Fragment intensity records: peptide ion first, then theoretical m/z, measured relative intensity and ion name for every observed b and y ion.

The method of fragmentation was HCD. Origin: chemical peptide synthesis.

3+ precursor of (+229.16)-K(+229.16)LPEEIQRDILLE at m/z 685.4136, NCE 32
148.060,38 y1|261.145,50 y2
294.218,50 b1++|350.760,100 b2++
399.286,4 b3++|463.807,33 b4++
528.329,42 b5++|584.871,17 b6++
587.428,8 b1|648.900,8 b7++
700.512,4 b2|784.464,8 b9++
841.006,12 b10++|897.548,25 b11++
954.090,4 b12++|999.583,4 y8
1128.626,4 y9|1354.721,4 y11

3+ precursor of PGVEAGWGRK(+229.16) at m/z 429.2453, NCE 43
155.081,100 b2|254.150,10 b3
266.692,2 y2++|295.203,3 y3++
376.276,49 y1|383.193,5 b4
388.242,4 y4++|416.753,8 y5++
452.272,38 y6++|511.251,2 b6
516.793,20 y7++|566.327,8 y8++
589.398,2 y3|594.838,35 y9++
903.536,3 y6

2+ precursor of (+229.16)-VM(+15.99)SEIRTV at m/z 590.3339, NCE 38
118.086,4 y1|219.134,23 y2
329.239,40 b1|375.235,8 y3
476.274,6 b2|481.271,13 b6++
488.319,100 y4|531.794,5 b7++
563.306,6 b3|617.362,10 y5
692.349,32 b4|704.394,12 y6
805.433,6 b5|851.429,6 y7
961.534,29 b6

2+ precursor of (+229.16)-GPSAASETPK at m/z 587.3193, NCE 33
147.113,9 y1|244.166,100 y2
345.213,16 y3|542.314,7 b4
613.351,18 b5|700.383,13 b6
829.425,38 b7|887.447,8 y9
930.473,60 b8

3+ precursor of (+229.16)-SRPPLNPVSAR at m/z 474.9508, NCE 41
175.119,80 y1|237.155,7 b2++
246.156,8 y2|265.158,8 y5++
285.682,5 b3++|317.202,7 b1
333.188,25 y3|390.750,15 b5++
427.248,3 y8++|432.257,19 y4
447.772,100 b6++|473.303,7 b2
475.775,15 y9++|496.298,39 b7++
529.309,86 y5|545.832,19 b8++
553.825,2 y10++|589.348,17 b9++
643.352,36 y6|756.436,12 y7
780.493,3 b5|853.489,15 y8
894.536,12 b6|950.542,29 y9

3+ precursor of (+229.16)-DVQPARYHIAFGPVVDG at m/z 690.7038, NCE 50
191.066,9 y2|345.197,35 b1
444.266,18 b2|448.761,32 b6++
530.293,15 b7++|572.324,38 b3
598.822,100 b8++|655.364,15 b9++
669.377,3 b4|690.883,11 b10++
740.414,5 b5|764.417,3 b11++
792.928,3 b12++|896.515,2 b6
1011.526,3 y10|1059.578,2 b7
1196.637,4 b8|1401.727,2 y13